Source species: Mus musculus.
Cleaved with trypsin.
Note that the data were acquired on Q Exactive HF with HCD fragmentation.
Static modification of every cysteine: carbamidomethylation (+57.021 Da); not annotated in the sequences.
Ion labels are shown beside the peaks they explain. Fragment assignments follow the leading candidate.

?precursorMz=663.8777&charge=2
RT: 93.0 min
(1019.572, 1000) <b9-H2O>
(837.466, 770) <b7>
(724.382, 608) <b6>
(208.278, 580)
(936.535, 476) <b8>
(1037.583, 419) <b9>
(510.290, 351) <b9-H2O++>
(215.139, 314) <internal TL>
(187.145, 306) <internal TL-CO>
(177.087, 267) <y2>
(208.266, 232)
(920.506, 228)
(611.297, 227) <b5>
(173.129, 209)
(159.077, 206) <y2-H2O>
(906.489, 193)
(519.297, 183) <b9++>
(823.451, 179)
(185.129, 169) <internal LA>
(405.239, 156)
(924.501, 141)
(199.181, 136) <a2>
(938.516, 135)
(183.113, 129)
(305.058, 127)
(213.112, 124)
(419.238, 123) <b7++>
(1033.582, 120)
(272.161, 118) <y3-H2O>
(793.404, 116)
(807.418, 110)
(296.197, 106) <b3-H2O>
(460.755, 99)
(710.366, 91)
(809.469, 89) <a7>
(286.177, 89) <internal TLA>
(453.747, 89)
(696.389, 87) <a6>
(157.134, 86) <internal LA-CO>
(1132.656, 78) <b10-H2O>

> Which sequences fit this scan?
LLSHCLLVTLAS (confident)

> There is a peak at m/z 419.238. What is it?
m/z: 419.238 | Ion: b7++ | Description: the first 7 residues (LLSHCLL), charge 2+